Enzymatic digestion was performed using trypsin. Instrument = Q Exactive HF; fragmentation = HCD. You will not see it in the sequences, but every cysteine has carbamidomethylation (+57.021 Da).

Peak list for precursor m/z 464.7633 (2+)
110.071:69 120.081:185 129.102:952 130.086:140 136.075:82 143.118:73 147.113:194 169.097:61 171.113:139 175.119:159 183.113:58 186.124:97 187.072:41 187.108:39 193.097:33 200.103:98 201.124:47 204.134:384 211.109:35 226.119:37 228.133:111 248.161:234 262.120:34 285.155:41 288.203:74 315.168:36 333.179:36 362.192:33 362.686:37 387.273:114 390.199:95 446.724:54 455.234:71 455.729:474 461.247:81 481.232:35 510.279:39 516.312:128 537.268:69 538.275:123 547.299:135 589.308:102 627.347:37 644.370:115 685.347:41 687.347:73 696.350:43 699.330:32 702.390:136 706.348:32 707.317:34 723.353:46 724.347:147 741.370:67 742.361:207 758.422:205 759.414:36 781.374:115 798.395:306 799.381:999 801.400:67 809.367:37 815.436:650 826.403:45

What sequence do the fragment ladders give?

Charge 2+ and m/z 464.7633 put the neutral mass of the precursor at 927.512 Da.

The y ladder begins at 19.018 (water plus a proton) and is read from the C-terminus:
y1 175.119: +156.101 = R
y2 288.203: +113.084 = L/I
y3 387.273: +99.070 = V
y4 516.312: +129.039 = E
y5 644.370: +128.058 = Q
y6 758.422: +114.052 = N
y7 815.436: +57.014 = G
Mass difference, last y ion to MH+: 113.08 = L/I

The b-ion series, read from the N-terminus, with a start of 1.007 (one proton):
b2 171.113: +170.106 = a gap consistent with A + V, or G + L/I
b3 285.155: +114.042 = N

Result: IGNQEVIR, 927.514 Da (calculated). The masses do not tell L from I, so that choice is not read from the ladders.

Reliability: secure
Labelled peaks: y1 175.119 | y2 288.203 | y3 387.273 | y4 516.312 | y5 644.370 | y6 758.422 | y7 815.436 | b2 171.113 | b3 285.155 | y5-NH3 627.347 | a2 143.118